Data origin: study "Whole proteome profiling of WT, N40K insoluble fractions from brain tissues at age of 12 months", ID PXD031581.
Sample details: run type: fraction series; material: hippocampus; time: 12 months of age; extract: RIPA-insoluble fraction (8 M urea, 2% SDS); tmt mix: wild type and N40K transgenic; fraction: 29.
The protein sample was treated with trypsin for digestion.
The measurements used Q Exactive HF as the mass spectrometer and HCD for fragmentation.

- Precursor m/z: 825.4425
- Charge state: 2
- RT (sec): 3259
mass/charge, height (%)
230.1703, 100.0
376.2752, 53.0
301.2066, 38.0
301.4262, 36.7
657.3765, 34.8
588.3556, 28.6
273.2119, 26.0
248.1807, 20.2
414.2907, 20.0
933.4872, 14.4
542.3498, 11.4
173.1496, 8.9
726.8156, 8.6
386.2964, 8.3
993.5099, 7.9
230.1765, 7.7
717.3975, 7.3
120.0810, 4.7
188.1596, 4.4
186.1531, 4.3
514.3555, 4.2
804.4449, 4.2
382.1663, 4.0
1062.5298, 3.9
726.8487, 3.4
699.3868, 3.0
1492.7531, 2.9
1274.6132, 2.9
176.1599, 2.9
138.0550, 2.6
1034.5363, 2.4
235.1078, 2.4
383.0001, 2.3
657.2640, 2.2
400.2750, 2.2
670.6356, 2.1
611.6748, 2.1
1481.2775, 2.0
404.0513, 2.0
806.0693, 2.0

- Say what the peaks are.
  376.2752 y1 | 588.3556 y3 | 717.3975 y4 | 993.5099 y6 | 301.2066 b1 | 414.2907 b2 | 542.3498 b3 | 657.3765 b4 | 804.4449 b5 | 933.4872 b6 | 1062.5298 b7 | 1274.6132 b9 | 699.3868 y4-18 | 273.2119 a1 | 386.2964 a2 | 514.3555 a3 | 1034.5363 a7 | 120.0810 imm F | 230.1703 whole tag

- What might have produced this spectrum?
  [+229.1629]-ALQDFEEPDK[+229.1629]
Match confidence: secure, 99%

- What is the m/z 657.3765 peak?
  That peak, m/z 657.3765, is b4: the first 4 residues (ALQD), charge 1+.

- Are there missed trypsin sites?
  None were missed.

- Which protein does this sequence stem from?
  Activated CDC42 kinase 1 (Tnk2, O54967), residues 395 to 404.

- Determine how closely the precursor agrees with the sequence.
  The m/z should be 825.4430 in theory, so the error is -0.6 ppm.